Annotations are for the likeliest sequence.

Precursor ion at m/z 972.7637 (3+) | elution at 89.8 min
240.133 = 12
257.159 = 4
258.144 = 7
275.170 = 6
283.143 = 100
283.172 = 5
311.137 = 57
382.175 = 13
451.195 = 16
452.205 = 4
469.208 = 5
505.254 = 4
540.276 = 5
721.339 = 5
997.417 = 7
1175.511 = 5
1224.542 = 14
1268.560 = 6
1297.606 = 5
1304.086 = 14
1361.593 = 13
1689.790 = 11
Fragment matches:
257.159,y2-H2O+
258.144,y2-NH3+
275.170,y2+
283.143,a2+
311.137,b2+
382.175,b3+
451.195,b4-H2O+
469.208,b4+
505.254,y4+
721.339,y6+
997.417,y8+
1224.542,y10+
1297.606,y11-CH4SO+
1361.593,y11+
1689.790,y14+
Peptide candidates:
1) YFASVEEENSATVQHQVEM(+15.99)SETEQK, very likely
Intensity explained: 84%; Bond coverage: 10 of 24; Source protein: Myosin-2 (MYO2, P19524); Measured neutral mass: 2915.269 Da

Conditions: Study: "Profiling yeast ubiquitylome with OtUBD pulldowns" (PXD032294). This sample is of Saccharomyces cerevisiae origin. Sample conditions: material: whole cell lysate, affinity pulldown eluate; medium: YPD; time: mid-exponential phase. Proteins were subjected to digestion with trypsin. Source instrument: Q Exactive.